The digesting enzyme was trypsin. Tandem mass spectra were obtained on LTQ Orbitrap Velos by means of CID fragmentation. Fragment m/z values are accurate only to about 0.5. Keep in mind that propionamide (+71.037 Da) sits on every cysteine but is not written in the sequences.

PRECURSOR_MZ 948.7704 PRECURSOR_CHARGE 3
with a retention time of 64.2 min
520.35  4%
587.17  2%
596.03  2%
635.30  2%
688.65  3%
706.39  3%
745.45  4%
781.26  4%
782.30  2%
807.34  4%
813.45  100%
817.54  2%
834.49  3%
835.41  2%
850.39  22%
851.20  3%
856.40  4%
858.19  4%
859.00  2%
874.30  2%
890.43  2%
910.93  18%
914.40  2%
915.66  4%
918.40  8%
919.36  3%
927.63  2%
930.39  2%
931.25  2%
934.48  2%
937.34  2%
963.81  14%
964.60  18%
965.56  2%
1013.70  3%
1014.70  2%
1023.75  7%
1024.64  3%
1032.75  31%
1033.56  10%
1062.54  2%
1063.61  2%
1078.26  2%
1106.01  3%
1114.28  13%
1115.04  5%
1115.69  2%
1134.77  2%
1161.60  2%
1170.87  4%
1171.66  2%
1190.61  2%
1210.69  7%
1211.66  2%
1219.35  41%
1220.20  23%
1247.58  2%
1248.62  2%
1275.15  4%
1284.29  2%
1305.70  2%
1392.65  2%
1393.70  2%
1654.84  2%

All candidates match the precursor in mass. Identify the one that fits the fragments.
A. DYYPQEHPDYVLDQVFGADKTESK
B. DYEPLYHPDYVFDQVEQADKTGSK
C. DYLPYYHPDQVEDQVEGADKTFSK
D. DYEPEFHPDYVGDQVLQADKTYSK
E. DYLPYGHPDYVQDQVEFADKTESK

Option B: DYEPLYHPDYVFDQVEQADKTGSK. Matched b and y ions by option: 6 for A, 19 for B, 2 for C, 11 for D and 4 for E.

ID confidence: 0.99
Identified fragments: y5 at 520.35 | y11++ at 596.03 | y7 at 706.39 | b6 at 781.26 | b6 M+1 at 782.30 | y21+++ at 813.45 | y8 at 834.49 | y8 M+1 at 835.41 | y22-H2O+++ or y22-NH3+++ at 850.39 | y15++ at 858.19 | y16++ at 915.66 | b7 at 918.40 | b7 M+1 at 919.36 | y17++ at 963.81 | y18++ at 1032.75 | y10 at 1062.54 | y10 M+1 at 1063.61 | y19++ at 1114.28 | y20++ at 1170.87 | y11 at 1190.61 | y21++ at 1219.35 | y12 at 1305.70 | b11 at 1392.65